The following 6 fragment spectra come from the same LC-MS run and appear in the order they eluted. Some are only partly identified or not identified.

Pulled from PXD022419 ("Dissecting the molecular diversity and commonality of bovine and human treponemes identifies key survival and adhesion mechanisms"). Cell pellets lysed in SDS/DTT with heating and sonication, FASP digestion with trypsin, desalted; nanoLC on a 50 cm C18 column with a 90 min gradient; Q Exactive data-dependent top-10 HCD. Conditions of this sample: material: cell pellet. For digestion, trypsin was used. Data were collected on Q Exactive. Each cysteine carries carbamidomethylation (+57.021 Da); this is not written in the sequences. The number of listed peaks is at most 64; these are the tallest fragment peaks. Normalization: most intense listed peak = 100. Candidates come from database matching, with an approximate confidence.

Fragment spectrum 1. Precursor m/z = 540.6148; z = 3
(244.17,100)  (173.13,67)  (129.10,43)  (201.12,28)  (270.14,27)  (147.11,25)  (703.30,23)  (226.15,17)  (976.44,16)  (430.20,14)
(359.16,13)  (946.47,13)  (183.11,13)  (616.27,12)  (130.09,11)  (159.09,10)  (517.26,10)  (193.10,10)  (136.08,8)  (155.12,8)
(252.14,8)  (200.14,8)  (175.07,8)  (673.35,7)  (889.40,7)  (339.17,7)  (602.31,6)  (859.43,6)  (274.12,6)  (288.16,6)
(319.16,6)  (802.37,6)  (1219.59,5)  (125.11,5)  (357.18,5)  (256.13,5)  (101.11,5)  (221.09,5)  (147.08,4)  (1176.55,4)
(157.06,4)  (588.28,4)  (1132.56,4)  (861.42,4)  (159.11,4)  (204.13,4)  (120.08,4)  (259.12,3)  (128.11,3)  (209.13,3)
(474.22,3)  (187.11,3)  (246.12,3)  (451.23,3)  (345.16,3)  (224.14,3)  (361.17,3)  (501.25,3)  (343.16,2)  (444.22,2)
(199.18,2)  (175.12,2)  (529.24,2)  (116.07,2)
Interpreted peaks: 101.11 = K immonium; 129.10 = y1-H2O+; 130.09 = y1-NH3+; 147.08 = SS-CO internal; 147.11 = y1+; 157.06 = SS-H2O internal; 159.09 = W immonium; 159.11 = SV-CO internal; 173.13 = a2+; 175.07 = SS internal; 183.11 = b2-H2O+; 187.11 = SV internal; 200.14 = AK internal; 201.12 = b2+; 226.15 = y2-H2O+; 244.17 = y2+; 270.14 = b3-H2O+; 288.16 = b3+; 345.16 = SWA internal; 359.16 = KDD internal; 361.17 = SSVS internal; 430.20 = AKDD internal; 474.22 = y4+; 501.25 = WAKD internal; 602.31 = y5+; 673.35 = y6+; 859.43 = y7+; 946.47 = y8+; 1132.56 = y10+; 1219.59 = y11+
Leading candidate: LSSLSSVSWAKDDPK, probability 99%
Mods: none | Precursor error: +1.4 ppm | Backbone bonds with an ion: 11 of 14 | Precursor neutral mass: 1618.823 Da | Order taken from the database: L1-S2, S6-V7

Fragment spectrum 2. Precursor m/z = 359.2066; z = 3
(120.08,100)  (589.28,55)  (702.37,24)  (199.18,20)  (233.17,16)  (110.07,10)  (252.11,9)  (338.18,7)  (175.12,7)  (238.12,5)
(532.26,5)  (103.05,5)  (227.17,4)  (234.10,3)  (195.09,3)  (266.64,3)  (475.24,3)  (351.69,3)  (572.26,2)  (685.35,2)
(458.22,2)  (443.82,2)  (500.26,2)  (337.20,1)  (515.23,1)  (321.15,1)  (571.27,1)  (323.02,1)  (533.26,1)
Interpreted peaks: 110.07 = H immonium; 120.08 = F immonium; 175.12 = y1+; 195.09 = GH internal; 199.18 = LL-CO internal; 227.17 = LL internal; 233.17 = a2+; 238.12 = y3++; 252.11 = GGH internal; 266.64 = y4++; 321.15 = y2-NH3+; 338.18 = y2+; 351.69 = y6++; 458.22 = y3-NH3+; 475.24 = y3+; 532.26 = y4+; 572.26 = y5-NH3+; 589.28 = y5+; 685.35 = y6-NH3+; 702.37 = y6+
Leading candidate: FLLLGGHYR, probability 99%
Mods: none | Precursor error: +0.5 ppm | Backbone bonds with an ion: 6 of 8 | Precursor neutral mass: 1074.598 Da | Order taken from the database: F1-L3

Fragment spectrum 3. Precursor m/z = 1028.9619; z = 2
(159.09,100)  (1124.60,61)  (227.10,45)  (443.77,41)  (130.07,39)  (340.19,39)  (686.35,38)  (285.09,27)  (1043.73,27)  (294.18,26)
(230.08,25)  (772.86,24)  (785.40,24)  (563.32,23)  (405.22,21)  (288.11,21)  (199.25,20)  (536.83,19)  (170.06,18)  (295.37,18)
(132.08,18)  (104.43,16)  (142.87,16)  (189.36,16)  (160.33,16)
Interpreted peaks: 159.09 = W immonium; 294.18 = y2+; 340.19 = PEI internal; 405.22 = y3-NH3+; 686.35 = y5+; 785.40 = y6+; 1124.60 = y9+
Leading candidate: WDNDEDGTPEIVYTQFK, probability 90%
Mods: none | Precursor error: +1.5 ppm | Backbone bonds with an ion: 4 of 16 | Precursor neutral mass: 2055.909 Da | Order taken from the database: W1-T8, P9-I11, Y13-Q15, F16-K17

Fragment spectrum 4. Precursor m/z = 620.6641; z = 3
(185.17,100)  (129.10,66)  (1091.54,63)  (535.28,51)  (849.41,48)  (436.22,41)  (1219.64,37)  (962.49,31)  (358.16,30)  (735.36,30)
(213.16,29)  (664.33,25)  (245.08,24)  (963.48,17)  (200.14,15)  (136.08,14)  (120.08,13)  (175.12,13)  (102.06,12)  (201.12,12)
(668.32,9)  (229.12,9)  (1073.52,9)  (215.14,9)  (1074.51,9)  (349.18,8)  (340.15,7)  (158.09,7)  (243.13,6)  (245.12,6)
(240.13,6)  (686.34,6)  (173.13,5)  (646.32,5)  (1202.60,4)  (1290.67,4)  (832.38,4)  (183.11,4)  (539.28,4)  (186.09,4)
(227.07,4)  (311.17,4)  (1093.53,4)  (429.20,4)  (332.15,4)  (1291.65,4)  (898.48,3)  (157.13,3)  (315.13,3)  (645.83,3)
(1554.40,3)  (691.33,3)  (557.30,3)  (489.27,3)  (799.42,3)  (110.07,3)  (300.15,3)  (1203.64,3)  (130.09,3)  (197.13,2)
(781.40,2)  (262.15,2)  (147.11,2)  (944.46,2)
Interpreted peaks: 102.06 = E immonium; 158.09 = y1-NH3+; 175.12 = y1+; 185.17 = a2+; 186.09 = NA internal; 200.14 = AK internal; 201.12 = DL-CO internal; 213.16 = b2+; 215.14 = LE-CO internal; 227.07 = ED-H2O internal; 229.12 = DL internal; 243.13 = LE internal; 245.08 = ED internal; 245.12 = y2-NH3+; 262.15 = y2+; 300.15 = DLA internal; 315.13 = NAE internal; 332.15 = y3-NH3+; 340.15 = LED-H2O internal; 349.18 = y3+; 358.16 = LED internal; 429.20 = EDLA internal; 436.22 = y4+; 535.28 = y5+; 645.83 = y12++; 646.32 = y6-H2O+; 664.33 = y6+; 735.36 = y7+; 832.38 = y8-NH3+; 849.41 = y8+; 898.48 = b8+; 962.49 = y9+; 1073.52 = y10-H2O+; 1074.51 = y10-NH3+; 1091.54 = y10+; 1202.60 = y11-NH3+; 1219.64 = y11+; 1290.67 = y12+
Leading candidate: VLEDLAKEINAEVSSSR, probability 99%
Mods: none | Precursor error: +3.7 ppm | Backbone bonds with an ion: 13 of 16 | Precursor neutral mass: 1858.970 Da | Order taken from the database: V1-L2, E3-L5

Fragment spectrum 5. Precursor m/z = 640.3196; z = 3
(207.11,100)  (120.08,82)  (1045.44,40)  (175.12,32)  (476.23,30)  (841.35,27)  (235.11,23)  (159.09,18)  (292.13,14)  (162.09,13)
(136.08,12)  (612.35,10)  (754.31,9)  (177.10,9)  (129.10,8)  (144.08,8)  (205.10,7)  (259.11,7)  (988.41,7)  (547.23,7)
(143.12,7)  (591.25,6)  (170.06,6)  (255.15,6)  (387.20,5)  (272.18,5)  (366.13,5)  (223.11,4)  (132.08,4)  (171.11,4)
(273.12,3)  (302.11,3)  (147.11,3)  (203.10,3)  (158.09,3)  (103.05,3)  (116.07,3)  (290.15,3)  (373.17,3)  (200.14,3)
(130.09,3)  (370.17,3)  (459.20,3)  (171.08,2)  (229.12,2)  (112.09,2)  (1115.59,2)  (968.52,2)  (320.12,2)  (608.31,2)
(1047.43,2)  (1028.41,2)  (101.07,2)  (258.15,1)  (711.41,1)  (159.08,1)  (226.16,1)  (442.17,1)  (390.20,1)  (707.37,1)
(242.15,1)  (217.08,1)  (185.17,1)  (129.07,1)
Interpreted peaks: 101.07 = Q immonium; 112.09 = R-NH3 immonium; 120.08 = F immonium; 158.09 = y1-NH3+; 159.09 = W immonium; 175.12 = y1+; 258.15 = y4++; 272.18 = a2+; 273.12 = y2-NH3+; 290.15 = y2+; 320.12 = DGF internal; 370.17 = y3-NH3+; 387.20 = y3+; 612.35 = y5+; 711.41 = y6+; 968.52 = y8+; 1115.59 = y9+
Leading candidate: WLDGFANFEQVPKPDR, probability 99%
Mods: none | Precursor error: -0.2 ppm | Backbone bonds with an ion: 8 of 15 | Precursor neutral mass: 1917.937 Da | Order taken from the database: W1-N7, E9-Q10
Further peaks fit a co-eluting peptide: SFGFSYDWDR (2+), giving 235.11 = b2+; 292.13 = b3+; 476.23 = y3+; 591.25 = y4+; 754.31 = y5+; 841.35 = y6+; 988.41 = y7+; 1045.44 = y8+

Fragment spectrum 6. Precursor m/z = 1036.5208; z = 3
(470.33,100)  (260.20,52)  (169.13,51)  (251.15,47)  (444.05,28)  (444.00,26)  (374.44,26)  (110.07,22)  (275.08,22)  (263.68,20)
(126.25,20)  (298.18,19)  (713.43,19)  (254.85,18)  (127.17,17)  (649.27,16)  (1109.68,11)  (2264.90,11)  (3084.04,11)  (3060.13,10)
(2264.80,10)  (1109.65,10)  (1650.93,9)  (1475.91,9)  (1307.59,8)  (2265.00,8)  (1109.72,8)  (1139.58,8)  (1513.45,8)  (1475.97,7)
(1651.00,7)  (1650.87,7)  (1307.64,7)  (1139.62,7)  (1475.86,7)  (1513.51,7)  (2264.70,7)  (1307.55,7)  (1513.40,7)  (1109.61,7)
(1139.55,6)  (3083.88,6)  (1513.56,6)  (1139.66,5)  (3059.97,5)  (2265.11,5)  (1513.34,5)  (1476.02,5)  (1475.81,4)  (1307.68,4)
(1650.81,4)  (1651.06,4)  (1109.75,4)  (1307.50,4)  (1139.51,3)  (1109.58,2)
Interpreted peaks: 110.07 = H immonium; 251.15 = b2+; 260.20 = y2+; 298.18 = PVT internal; 470.33 = y4+; 713.43 = y6+; 1109.68 = y10+; 1139.51 = b22-H2O++
Leading candidate: LHPVTGDMDSIMAGLNCGEPVTVGWPILK, probability 60%
Precursor neutral mass: 3106.541 Da